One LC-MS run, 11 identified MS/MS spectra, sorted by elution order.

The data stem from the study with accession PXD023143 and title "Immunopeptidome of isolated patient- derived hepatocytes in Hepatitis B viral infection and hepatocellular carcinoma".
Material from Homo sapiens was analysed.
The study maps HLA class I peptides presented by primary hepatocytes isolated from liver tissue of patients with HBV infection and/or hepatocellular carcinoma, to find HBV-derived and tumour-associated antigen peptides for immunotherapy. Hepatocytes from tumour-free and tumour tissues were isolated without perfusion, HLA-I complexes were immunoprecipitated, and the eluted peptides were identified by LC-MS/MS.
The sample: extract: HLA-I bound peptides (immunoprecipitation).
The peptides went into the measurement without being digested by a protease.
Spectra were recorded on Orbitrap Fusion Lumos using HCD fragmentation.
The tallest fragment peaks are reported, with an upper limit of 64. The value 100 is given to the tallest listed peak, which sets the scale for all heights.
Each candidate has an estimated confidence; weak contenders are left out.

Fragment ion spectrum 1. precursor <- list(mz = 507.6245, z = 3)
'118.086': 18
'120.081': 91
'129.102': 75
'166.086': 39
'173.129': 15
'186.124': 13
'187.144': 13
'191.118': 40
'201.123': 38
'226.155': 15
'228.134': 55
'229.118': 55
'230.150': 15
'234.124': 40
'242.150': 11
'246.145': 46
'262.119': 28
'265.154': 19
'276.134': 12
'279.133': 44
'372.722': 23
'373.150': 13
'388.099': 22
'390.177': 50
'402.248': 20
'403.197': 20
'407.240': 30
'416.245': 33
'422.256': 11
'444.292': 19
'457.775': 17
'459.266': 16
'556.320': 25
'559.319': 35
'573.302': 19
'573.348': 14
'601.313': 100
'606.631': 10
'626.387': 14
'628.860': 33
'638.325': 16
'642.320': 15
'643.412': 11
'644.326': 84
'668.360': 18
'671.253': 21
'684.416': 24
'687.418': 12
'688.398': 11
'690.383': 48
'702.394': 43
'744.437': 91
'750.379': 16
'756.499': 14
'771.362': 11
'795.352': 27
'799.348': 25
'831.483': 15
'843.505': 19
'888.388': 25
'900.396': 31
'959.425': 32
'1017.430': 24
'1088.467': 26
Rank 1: ARLSQKFPKAEFV
Conf.: fairly confident, 90%
Close rivals: nothing close
Protein match: Albumin (ALB, P02769)
Fragment ions:
y1 118.086
y2 265.154
y6 690.383
b5 556.320
b6 684.416
b7 831.483
b7(2+) 416.245
b11(2+) 628.860
b12(2+) 702.394
b7-H2O(2+) 407.240
internal-PKAEF 573.302
F immonium 120.081

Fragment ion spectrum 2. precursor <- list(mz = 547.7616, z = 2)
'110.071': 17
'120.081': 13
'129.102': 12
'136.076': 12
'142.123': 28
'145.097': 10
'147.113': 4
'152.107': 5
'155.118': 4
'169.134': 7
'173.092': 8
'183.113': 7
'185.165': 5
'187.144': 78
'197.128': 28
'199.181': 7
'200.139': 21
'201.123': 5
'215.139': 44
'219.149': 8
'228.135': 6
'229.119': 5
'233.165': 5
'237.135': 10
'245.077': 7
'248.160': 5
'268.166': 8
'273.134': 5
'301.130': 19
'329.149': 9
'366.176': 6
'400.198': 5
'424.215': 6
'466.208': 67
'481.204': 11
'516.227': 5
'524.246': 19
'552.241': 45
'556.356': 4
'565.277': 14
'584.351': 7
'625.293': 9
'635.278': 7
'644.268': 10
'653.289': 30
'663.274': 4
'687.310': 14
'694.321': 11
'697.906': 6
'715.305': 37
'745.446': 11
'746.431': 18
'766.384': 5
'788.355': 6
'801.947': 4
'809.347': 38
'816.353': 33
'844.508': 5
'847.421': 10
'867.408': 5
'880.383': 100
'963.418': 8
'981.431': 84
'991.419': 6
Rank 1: ITADEVHYF
Conf.: confident, 99%
Close rivals: nothing close
Protein match: Pleckstrin (PLEK, P08567)
Fragment ions:
y2 329.149
y3 466.208
y4 565.277
y5 694.321
y6 809.347
y7 880.383
y8 981.431
b2 215.139
y8-H2O 963.418
b2-H2O 197.128
b3-H2O 268.166
a2 187.144
internal-TA-CO 145.097
internal-TA 173.092
internal-EV-CO 201.123
internal-EV 229.119
internal-VH 237.135
internal-DE 245.077
internal-HY-CO 273.134
internal-HY 301.130
internal-EVH 366.176
internal-VHY 400.198
internal-DEVH 481.204
H immonium 110.071
F immonium 120.081
Y immonium 136.076

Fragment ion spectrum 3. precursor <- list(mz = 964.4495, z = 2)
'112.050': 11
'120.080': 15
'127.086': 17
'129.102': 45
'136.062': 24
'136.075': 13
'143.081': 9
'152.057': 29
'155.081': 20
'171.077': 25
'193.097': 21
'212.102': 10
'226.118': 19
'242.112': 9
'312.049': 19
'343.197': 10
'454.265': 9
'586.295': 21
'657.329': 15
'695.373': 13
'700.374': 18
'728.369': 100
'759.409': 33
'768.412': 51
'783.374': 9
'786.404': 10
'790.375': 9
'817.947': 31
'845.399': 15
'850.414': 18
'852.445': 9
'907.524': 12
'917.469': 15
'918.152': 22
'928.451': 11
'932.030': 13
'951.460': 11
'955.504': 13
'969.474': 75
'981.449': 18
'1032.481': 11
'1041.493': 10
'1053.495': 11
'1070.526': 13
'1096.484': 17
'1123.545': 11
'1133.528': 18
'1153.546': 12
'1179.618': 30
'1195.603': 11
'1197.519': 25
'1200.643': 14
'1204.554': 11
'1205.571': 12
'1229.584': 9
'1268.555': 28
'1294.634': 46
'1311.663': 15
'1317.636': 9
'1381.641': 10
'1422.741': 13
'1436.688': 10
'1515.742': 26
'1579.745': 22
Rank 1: GYQPTLATDMGTM(ox)QERI
Conf.: fairly confident, 85%
Close rivals: nothing close
Protein match: ATP synthase F(1) complex subunit beta, mitochondrial (ATP5F1B, P06576)
Fragment ions:
y7 850.414
y8 981.449
y9 1096.484
y10 1197.519
y11 1268.555
y12 1381.641
y14 1579.745
y14(2+) 790.375
y9-CH4SO 1032.481
y10-CH4SO 1133.528
y11-CH4SO 1204.554
y14-CH4SO 1515.742
y15-H2O(2+) 845.399
a2 193.097
Y immonium 136.075
Probably mixed in: RVSQDAAPGSPLDKLVSST, 2+, precursor 964.51. Ions: b5 586.295, b6 657.329, b7 728.369, b10 969.474, b12 1179.618, y12 1200.643, b13 1294.634, b14 1422.741

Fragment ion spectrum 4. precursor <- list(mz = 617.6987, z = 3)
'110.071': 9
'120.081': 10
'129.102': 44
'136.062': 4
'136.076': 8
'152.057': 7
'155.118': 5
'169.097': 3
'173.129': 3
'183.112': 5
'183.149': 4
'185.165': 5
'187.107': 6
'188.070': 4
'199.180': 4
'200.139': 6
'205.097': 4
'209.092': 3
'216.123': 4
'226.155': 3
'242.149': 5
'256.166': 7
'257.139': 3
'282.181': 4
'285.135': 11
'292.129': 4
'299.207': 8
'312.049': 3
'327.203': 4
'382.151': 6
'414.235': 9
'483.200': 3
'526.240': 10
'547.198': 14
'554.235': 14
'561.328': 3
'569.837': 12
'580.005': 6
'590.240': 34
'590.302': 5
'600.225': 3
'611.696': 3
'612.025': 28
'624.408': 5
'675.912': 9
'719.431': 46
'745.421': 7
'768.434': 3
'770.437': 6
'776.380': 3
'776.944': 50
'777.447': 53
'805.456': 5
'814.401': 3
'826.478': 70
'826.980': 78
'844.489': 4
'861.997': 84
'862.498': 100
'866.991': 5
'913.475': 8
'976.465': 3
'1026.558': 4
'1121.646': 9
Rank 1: KAVDSLVPIGRGQRELI
Conf.: fairly confident, 90%
Close rivals: nothing close
Protein match: ATP synthase F(1) complex subunit alpha, mitochondrial (ATP5F1A, P25705)
Fragment ions:
y10(2+) 569.837
y12(2+) 675.912
y13(2+) 719.431
y14(2+) 776.944
y15(2+) 826.478
y16(2+) 861.997
b2 200.139
b3 299.207
b4 414.235
y10-NH3 1121.646
y10-NH3(2+) 561.328
y14-NH3(2+) 768.434
b2-NH3 183.112
b3-NH3 282.181
precursor-H2O(3+) 611.696
precursor-NH3(3+) 612.025
y14(2+) 13C 777.447
y15(2+) 13C 826.980
y16(2+) 13C 862.498

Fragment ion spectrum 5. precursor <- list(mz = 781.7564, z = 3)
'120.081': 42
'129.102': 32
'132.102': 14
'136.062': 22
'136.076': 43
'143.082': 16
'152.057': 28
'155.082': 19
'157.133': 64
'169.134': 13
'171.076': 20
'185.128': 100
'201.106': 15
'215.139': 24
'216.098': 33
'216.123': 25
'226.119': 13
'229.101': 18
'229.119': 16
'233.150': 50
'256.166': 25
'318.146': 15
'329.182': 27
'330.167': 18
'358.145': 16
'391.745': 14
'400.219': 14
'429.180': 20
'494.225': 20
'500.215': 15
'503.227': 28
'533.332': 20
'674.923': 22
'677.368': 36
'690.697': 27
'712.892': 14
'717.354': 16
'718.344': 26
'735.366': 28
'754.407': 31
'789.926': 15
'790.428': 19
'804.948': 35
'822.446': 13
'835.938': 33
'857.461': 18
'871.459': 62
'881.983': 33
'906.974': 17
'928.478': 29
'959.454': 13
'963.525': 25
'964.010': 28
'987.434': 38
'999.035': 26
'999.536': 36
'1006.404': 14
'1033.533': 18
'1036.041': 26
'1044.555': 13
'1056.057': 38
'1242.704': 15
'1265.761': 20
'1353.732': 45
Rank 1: ALAPMEAAKVRIQTQPGYANTL
Conf.: fairly confident, 90%
Close rivals: nothing close
Protein match: Solute carrier family 25 member 3 (SLC25A3, Q00325)
Fragment ions:
y1 132.102
y2 233.150
y7 735.366
y19(2+) 1044.555
b2 185.128
b3 256.166
b15(2+) 804.948
b17(2+) 881.983
b18(2+) 963.525
b19(2+) 999.035
b20(2+) 1056.057
y2-H2O 215.139
y3-H2O 329.182
y3-NH3 330.167
y4-H2O 400.219
y7-H2O 717.354
y7-NH3 718.344
y16-NH3(2+) 857.461
y19-NH3(2+) 1036.041
a2 157.133
internal-PGY 318.146
internal-PME 358.145
internal-APME 429.180
internal-PMEAA 500.215
internal-PGYAN 503.227
Y immonium 136.076
b19(2+) 13C 999.536

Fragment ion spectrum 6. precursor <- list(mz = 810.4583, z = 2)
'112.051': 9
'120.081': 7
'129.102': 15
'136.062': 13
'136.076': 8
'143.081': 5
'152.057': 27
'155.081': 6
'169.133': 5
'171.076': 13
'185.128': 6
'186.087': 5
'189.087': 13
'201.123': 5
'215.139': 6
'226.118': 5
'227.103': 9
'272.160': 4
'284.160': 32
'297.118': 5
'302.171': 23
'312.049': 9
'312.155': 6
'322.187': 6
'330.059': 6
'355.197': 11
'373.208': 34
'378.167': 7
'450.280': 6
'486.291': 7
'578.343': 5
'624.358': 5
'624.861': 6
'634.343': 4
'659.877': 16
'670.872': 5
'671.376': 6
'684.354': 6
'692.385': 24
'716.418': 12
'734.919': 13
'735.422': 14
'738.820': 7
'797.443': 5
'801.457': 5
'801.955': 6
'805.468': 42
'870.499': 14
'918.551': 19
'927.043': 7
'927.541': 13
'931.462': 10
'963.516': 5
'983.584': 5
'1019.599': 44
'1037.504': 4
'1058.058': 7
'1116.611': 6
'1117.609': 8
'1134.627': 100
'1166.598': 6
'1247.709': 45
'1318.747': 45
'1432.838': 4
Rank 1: TSIAIDTIINQKRF
Conf.: confident, 99%
Close rivals: nothing close
Protein match: ATP synthase F(1) complex subunit alpha, mitochondrial (ATP5F1A, P25705)
Fragment ions:
y2 322.187
y3 450.280
y4 578.343
y5 692.385
y6 805.468
y7 918.551
y8 1019.599
y9 1134.627
y10 1247.709
y10(2+) 624.358
y11 1318.747
y11(2+) 659.877
y12(2+) 716.418
b2 189.087
b3 302.171
b4 373.208
b5 486.291
y9-H2O 1116.611
y9-NH3 1117.609
b2-H2O 171.076
b3-H2O 284.160
b4-H2O 355.197
b7-H2O 684.354
b8-H2O 797.443
precursor-H2O(2+) 801.457
internal-IA 185.128
internal-SI 201.123
internal-TI 215.139
internal-SIA 272.160
F immonium 120.081
y10(2+) 13C 624.861
precursor-H2O(2+) 13C 801.955

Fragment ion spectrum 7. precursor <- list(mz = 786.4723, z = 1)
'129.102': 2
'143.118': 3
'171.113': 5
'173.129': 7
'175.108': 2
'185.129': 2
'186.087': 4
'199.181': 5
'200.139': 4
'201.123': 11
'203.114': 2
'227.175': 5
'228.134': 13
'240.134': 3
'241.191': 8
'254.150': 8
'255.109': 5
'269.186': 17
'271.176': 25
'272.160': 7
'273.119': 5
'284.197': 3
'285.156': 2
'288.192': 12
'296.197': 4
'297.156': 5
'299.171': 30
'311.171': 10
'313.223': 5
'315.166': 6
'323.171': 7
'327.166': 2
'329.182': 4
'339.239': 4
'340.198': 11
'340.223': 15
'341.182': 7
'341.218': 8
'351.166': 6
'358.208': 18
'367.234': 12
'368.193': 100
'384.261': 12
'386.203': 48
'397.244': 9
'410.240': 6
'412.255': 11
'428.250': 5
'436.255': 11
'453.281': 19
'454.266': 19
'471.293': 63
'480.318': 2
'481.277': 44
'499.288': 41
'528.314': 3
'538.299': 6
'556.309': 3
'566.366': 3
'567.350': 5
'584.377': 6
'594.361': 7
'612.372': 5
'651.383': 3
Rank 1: SLAGGIIGV
Conf.: fairly confident, 95%
Close rivals: nothing close
Protein match: Heterogeneous nuclear ribonucleoprotein K (HNRNPK, P61978)
Fragment ions:
y2 175.108
y3 288.192
b2 201.123
b3 272.160
b4 329.182
b5 386.203
b6 499.288
b7 612.372
b4-H2O 311.171
b5-H2O 368.193
b6-H2O 481.277
b7-H2O 594.361
b8-H2O 651.383
a2 173.129
a5 358.208
a6 471.293
a7 584.377
internal-GI-CO 143.118
internal-GI 171.113
internal-LA 185.129
internal-AGG 186.087
internal-II-CO 199.181
internal-II 227.175
internal-GGI 228.134
internal-GII 284.197
internal-LAGG 299.171
internal-GGII 341.218

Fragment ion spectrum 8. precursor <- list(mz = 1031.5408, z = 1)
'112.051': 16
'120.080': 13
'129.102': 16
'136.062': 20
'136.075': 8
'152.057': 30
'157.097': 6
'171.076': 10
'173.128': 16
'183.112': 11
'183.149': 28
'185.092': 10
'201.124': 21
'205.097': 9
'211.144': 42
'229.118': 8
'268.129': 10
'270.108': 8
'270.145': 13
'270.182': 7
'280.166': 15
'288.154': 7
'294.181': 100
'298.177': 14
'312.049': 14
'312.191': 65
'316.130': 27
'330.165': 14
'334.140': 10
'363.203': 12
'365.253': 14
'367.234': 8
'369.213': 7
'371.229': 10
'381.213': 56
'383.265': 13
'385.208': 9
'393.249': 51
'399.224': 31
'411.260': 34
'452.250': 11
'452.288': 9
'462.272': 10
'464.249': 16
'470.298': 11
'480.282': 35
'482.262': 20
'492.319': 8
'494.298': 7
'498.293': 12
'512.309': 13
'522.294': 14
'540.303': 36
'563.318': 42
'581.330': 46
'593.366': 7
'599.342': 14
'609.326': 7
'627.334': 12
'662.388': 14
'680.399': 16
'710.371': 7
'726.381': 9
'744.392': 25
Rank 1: VTSPLTVEW
Conf.: confident, 99%
Close rivals: nothing close
Fragment ions:
y1 205.097
y2 334.140
y6 744.392
b2 201.124
b3 288.154
b4 385.208
b5 498.293
b6 599.342
y2-H2O 316.130
y6-H2O 726.381
b5-H2O 480.282
b6-H2O 581.330
b7-H2O 680.399
a2 173.128
a5 470.298

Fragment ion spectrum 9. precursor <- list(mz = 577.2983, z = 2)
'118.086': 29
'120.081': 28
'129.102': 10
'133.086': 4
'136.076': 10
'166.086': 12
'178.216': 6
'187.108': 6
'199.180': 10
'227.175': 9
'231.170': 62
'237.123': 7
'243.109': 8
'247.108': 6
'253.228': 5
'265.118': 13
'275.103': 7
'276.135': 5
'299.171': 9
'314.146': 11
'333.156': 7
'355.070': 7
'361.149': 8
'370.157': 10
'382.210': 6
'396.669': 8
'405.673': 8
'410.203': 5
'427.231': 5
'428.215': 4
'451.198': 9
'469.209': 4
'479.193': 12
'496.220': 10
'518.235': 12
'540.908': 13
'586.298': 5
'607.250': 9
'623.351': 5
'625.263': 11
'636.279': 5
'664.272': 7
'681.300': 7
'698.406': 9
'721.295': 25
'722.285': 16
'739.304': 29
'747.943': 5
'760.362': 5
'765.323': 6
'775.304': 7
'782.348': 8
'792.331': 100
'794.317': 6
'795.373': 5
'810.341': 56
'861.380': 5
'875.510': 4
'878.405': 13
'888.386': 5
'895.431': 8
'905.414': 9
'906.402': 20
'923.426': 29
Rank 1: EYGFQNALIV
Conf.: confident, 99%
Close rivals: nothing close
Protein match: Albumin (ALB, P02769)
Fragment ions:
y1 118.086
y2 231.170
b5 625.263
b6 739.304
b7 810.341
b8 923.426
b2-H2O 275.103
b4-H2O 479.193
b5-H2O 607.250
b6-H2O 721.295
b6-NH3 722.285
b7-H2O 792.331
b8-H2O 905.414
b8-NH3 906.402
a2 265.118
a7 782.348
a8 895.431
internal-LI-CO 199.180
internal-LI 227.175
internal-QN 243.109
internal-FQ 276.135
internal-NAL 299.171
internal-QNA 314.146
internal-GFQ 333.156
internal-QNAL 427.231
internal-YGFQ 496.220
F immonium 120.081
Y immonium 136.076

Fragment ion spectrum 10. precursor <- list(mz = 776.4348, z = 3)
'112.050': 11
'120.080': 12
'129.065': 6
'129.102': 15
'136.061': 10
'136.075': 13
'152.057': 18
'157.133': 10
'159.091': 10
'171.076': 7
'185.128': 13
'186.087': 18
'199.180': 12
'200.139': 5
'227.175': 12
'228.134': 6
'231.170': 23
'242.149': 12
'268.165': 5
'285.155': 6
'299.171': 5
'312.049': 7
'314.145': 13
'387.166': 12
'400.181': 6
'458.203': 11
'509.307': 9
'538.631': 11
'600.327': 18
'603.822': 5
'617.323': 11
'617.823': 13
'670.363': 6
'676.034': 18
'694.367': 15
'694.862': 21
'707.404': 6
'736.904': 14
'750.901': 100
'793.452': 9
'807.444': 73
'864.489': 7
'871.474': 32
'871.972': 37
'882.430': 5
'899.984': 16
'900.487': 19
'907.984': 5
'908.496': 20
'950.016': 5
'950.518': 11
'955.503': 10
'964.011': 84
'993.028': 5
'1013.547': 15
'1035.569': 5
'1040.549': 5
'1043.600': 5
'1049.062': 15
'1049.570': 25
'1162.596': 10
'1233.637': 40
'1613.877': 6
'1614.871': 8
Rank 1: (ac)-ASWAKGRSYLAPGLLQGQVAIV
Conf.: confident, 99%
Close rivals: nothing close
Protein match: Peroxisomal trans-2-enoyl-CoA reductase (PECR, Q9BY49)
Fragment ions:
y2 231.170
b3 387.166
b4 458.203
b10 1162.596
b11 1233.637
b11(2+) 617.323
b14(2+) 750.901
b15 1613.877
b15(2+) 807.444
b16(2+) 871.474
b17(2+) 899.984
b18(2+) 964.011
b19(2+) 1013.547
b20(2+) 1049.062
b18-NH3(2+) 955.503
b20-NH3(2+) 1040.549
internal-LA-CO 157.133
internal-LA 185.128
internal-QG 186.087
internal-LL-CO 199.180
internal-AK 200.139
internal-LL 227.175
internal-QV 228.134
internal-LQ 242.149
internal-PGL 268.165
internal-GQV 285.155
internal-LQG 299.171
internal-QGQ 314.145
internal-PGLLQ 509.307
Y immonium 136.075
W immonium 159.091
b11(2+) 13C 617.823
b16(2+) 13C 871.972
b17(2+) 13C 900.487
b20(2+) 13C 1049.570
b15 13C 1614.871

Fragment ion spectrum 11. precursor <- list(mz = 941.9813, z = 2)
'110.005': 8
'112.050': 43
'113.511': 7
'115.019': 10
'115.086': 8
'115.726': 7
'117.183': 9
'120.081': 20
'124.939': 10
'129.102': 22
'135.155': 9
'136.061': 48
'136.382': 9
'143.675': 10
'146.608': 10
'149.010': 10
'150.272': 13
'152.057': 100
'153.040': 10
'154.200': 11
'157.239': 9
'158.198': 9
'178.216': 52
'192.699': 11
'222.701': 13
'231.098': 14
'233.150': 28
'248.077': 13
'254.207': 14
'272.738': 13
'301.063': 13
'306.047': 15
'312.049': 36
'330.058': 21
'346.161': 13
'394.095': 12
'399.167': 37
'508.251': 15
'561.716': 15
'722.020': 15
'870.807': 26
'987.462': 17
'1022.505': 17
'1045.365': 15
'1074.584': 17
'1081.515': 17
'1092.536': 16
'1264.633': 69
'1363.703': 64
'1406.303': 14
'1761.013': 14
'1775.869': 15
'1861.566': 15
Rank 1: (pyro)-QLPWDSVGRLEVGTETI
Conf.: fairly confident, 90%
Close rivals: nothing close
Protein match: Hydroxymethylglutaryl-CoA synthase, mitochondrial (HMGCS2, P54868)
Fragment ions:
y2 233.150
y10 1074.584
b4 508.251
b9 1022.505
b11 1264.633
b12 1363.703